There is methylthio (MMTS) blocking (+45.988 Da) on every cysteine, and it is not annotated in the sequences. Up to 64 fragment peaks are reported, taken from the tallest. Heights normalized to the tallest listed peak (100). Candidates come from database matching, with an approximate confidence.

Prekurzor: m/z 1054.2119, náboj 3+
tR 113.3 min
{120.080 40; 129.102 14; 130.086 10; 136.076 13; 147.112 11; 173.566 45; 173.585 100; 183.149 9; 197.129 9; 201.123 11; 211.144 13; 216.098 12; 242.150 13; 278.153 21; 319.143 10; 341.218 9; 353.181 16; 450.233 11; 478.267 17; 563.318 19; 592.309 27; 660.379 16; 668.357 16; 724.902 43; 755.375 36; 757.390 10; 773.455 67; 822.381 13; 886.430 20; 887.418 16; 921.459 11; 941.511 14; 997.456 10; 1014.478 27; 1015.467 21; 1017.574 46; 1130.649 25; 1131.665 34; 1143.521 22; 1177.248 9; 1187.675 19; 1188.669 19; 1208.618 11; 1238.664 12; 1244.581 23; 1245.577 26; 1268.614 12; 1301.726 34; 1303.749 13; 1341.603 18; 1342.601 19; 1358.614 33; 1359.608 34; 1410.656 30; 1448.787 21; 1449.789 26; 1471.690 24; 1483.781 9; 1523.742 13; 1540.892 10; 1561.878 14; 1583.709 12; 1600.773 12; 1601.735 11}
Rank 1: LPPGPTPLPFIGNFLQLNTEQMYNSLMK, good
Modified residues: none | Elemental formula: C146H226N34O40S2 | Theoretical neutral mass: 3159.6137 Da | Precursor error: +0.1 ppm | Matched intensity: 63% | Cleavages seen: 21 of 27 | Taxon: Mus musculus
Interpreted peaks:
{120.080 40 = immonium F; 129.102 14 = y1-H2O+; 130.086 10 = y1-NH3+; 136.076 13 = immonium Y; 147.112 11 = y1+; 173.566 45 = none; 173.585 100 = none; 183.149 9 = a2+; 197.129 9 = none; 201.123 11 = int SL; 211.144 13 = b2+; 216.098 12 = int NT; 242.150 13 = int LQ; 278.153 21 = y2+; 319.143 10 = none; 341.218 9 = none; 353.181 16 = int PGPT; 450.233 11 = int PPGPT; 478.267 17 = y4+; 563.318 19 = b6+; 592.309 27 = y5+; 660.379 16 = b7+; 668.357 16 = none; 724.902 43 = none; 755.375 36 = y6+; 757.390 10 = none; 773.455 67 = b8+; 822.381 13 = none; 886.430 20 = y7+; 887.418 16 = none; 921.459 11 = y15-H2O++; 941.511 14 = none; 997.456 10 = y8-NH3+; 1014.478 27 = y8+; 1015.467 21 = none; 1017.574 46 = b10+; 1130.649 25 = b11+; 1131.665 34 = none; 1143.521 22 = y9+; 1177.248 9 = none; 1187.675 19 = b12+; 1188.669 19 = b12+ M+1; 1208.618 11 = none; 1238.664 12 = none; 1244.581 23 = y10+; 1245.577 26 = y10+ M+1; 1268.614 12 = none; 1301.726 34 = b13+; 1303.749 13 = none; 1341.603 18 = y11-NH3+; 1342.601 19 = y11-NH3+ M+1; 1358.614 33 = y11+; 1359.608 34 = y11+ M+1; 1410.656 30 = none; 1448.787 21 = b14+; 1449.789 26 = b14+ M+1; 1471.690 24 = y12+; 1483.781 9 = none; 1523.742 13 = none; 1540.892 10 = none; 1561.878 14 = b15+; 1583.709 12 = none; 1600.773 12 = none; 1601.735 11 = none}

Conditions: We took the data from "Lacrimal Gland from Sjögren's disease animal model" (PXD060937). The analysed material came from Mus musculus. Sample conditions: material: lacrimal gland; strain: BALB/c; health: healthy control; time: 38 weeks of age; extract: urea lysate, S-Trap tryptic digest. Protein cleavage by trypsin. Acquired on Orbitrap Fusion ETD with HCD.